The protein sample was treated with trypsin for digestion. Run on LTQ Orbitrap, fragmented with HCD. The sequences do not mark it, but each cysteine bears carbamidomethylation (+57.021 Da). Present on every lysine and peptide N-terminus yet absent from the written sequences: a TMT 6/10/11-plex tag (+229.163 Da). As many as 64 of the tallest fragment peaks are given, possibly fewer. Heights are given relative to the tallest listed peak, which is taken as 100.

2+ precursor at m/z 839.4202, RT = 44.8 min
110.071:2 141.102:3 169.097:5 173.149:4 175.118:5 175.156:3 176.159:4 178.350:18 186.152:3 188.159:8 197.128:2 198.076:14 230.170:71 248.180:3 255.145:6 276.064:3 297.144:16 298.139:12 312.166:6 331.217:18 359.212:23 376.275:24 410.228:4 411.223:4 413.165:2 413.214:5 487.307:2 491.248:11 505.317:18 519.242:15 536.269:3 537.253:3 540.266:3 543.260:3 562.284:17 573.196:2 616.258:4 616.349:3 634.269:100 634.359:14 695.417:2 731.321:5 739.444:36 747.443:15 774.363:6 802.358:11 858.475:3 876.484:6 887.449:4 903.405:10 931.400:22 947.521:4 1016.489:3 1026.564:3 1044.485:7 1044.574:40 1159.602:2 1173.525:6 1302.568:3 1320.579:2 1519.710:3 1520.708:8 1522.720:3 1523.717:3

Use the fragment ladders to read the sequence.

Precursor m/z 839.4202 at 2+ works out to 1676.826 Da neutral mass.

y fragments, read from the C-terminus, starting with one water and one proton (19.018):
y1 376.275: +357.257 = K(+229.16)
y2 505.317: +129.042 = E
y3 634.359: +129.042 = E
y4 747.443: +113.084 = L/I
y5 876.484: +129.041 = E
y6 947.521: +71.037 = A
y7 1044.574: +97.053 = P
y8 1159.602: +115.028 = D
The whole peptide (MH+) lies 518.23 above the last y ion, matching a gap consistent with C(+57.02) + E, after taking off the terminal +229.16

b series, N-terminal end first, starting from the mass of a proton (1.007):
b1 359.212: +358.205 = E with the terminal +229.16
b2 519.242: +160.030 = C(+57.02)
b3 634.269: +115.027 = D
b4 731.321: +97.052 = P
b5 802.358: +71.037 = A
b6 931.400: +129.042 = E
b7 1044.485: +113.085 = L/I
b8 1173.525: +129.040 = E
b9 1302.568: +129.043 = E
From the last b ion to the whole peptide (MH+ - H2O): 357.25 = K(+229.16)

ECDPAELEEK matches; calculated mass 1676.833 Da. Caveat: nothing in these steps tells L from I.

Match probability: 99%
Ion assignments: {"376.275": "y1", "505.317": "y2", "634.359": "y3", "747.443": "y4", "876.484": "y5", "947.521": "y6", "1044.574": "y7", "1159.602": "y8", "359.212": "b1", "519.242": "b2", "634.269": "b3", "731.321": "b4", "802.358": "b5", "931.400": "b6", "1044.485": "b7", "1173.525": "b8", "1302.568": "b9", "487.307": "y2-H2O", "616.349": "y3-H2O", "858.475": "y5-H2O", "1026.564": "y7-H2O", "616.258": "b3-H2O", "331.217": "a1", "491.248": "a2", "774.363": "a5", "903.405": "a6", "1016.489": "a7", "141.102": "int. PA-CO", "169.097": "int. PA", "276.064": "int. CD", "298.139": "int. PAE", "411.223": "int. PAEL", "413.165": "int. DPAE", "540.266": "int. PAELE", "230.170": "cleaved tag"}